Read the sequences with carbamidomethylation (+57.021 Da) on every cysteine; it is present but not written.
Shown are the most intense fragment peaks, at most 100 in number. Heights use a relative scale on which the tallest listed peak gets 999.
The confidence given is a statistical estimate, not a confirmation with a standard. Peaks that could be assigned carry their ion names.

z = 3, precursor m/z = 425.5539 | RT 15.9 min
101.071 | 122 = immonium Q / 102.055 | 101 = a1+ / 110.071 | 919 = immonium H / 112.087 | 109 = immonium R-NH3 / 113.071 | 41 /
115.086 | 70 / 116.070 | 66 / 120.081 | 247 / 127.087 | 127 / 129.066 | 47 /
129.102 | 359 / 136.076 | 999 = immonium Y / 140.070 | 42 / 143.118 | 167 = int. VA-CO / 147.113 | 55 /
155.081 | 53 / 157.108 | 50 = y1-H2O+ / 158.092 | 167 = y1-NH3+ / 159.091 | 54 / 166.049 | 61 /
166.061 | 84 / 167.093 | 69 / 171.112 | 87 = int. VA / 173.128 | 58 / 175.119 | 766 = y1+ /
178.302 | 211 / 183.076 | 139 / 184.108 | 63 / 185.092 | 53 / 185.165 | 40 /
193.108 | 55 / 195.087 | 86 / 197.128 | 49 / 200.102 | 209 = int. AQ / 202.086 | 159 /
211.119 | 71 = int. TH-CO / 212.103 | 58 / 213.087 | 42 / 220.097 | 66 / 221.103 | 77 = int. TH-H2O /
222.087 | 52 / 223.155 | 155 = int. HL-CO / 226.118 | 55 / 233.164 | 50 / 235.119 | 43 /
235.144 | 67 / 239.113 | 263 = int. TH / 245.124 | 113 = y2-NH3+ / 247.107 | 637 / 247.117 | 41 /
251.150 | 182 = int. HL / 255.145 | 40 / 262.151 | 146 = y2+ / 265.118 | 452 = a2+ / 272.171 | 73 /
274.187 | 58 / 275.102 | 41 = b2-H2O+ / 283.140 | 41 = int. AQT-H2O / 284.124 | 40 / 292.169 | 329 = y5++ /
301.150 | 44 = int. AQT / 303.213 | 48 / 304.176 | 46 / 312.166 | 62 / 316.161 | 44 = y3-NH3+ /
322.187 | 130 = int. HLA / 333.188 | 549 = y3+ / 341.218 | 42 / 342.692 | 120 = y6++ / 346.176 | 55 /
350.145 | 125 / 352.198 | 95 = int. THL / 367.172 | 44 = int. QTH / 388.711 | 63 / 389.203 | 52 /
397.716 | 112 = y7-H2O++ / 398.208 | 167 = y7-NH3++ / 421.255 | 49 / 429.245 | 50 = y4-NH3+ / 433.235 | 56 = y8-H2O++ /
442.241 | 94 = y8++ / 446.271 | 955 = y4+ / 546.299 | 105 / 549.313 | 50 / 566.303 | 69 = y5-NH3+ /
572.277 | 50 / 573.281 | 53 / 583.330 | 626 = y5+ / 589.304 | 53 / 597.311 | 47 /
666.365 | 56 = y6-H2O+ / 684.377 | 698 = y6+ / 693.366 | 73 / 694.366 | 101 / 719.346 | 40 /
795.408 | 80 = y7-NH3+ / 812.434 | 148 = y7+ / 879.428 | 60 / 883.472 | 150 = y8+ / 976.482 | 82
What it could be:
  EYVAQTHLASR (firm, 99%)
Mods: none; Calculated monoisotopic mass: 1273.6415 Da; Precursor error: -1.3 ppm; Bond coverage: 8 of 10; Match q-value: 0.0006; From protein: Uncharacterized protein (O3P69_008869, A0AAW0TNY9); Protein's organism: Scylla paramamosain; Measured neutral mass: 1273.640 Da; Order not fixed by the main ion series: E1-V3

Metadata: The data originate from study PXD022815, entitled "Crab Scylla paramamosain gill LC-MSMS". The sample analysed here came from Scylla paramamosain. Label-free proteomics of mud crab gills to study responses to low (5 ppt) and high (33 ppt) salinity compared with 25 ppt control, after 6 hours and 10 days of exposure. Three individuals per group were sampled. Gill proteins extracted with 8 M urea and sonication, cleaned up, separated by SDS-PAGE in five fractions, in-gel trypsin digestion, fractions pooled; C18 nanoLC with 194 min gradient on Orbitrap Fusion Lumos, DDA HCD; MaxQuant LFQ. enzyme=trypsin. Instrument: Orbitrap Fusion Lumos (fragmentation by HCD).